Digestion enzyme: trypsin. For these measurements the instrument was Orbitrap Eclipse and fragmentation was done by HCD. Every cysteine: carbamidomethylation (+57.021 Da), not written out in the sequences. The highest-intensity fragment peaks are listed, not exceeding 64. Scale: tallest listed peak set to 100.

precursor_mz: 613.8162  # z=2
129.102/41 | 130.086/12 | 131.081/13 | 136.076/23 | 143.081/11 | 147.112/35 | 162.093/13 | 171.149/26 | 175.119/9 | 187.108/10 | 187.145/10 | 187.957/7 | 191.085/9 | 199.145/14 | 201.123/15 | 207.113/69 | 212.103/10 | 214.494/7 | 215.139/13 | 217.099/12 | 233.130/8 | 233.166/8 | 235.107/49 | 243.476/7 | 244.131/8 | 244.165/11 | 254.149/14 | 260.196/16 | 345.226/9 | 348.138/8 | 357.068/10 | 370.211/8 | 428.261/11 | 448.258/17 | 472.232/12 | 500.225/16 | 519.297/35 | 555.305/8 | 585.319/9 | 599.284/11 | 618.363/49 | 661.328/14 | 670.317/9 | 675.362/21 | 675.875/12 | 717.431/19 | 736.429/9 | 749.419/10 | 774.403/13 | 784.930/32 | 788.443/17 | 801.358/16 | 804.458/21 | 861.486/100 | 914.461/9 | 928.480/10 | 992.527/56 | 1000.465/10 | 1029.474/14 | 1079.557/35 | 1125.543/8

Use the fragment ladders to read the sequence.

Precursor at m/z 613.8162 and 2+, hence neutral mass 1225.618 Da.

Reading from the C-terminal end, the y series starts at water plus a proton (19.018):
y1 147.112: +128.094 = K
y2 260.196: +113.084 = L/I
y4 448.258: +188.062 = a gap, perhaps G + M, or S + T
y5 519.297: +71.039 = A
y6 618.363: +99.066 = V
y7 717.431: +99.068 = V
y8 804.458: +87.027 = S
y9 861.486: +57.028 = G
y10 992.527: +131.041 = M
y11 1079.557: +87.030 = S
MH+ minus the last y ion: 147.07 = F

What the steps support is FSMGSVVA<gap 188.062>LK; they leave the rest open. Leu and Ile weigh the same, so both are written L.

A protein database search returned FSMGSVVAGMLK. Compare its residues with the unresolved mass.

GM accounts for the 188.062 gap (calc. 188.062).
Calculated mass 1225.620 Da; observed 1225.618 Da.

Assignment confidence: 0.99
What each peak is:
y1-H2O 129.102
y1-NH3 130.086
y1 147.112
internal VV-CO 171.149
internal SV 187.108
internal VV 199.145
a2 207.113
b2-H2O 217.099
b2 235.107
internal GSV 244.131
y2 260.196
b3-H2O 348.138
y4 448.258
y5 519.297
y6 618.363
y7 717.431
y8 804.458
y9 861.486
y10 992.527
y11 1079.557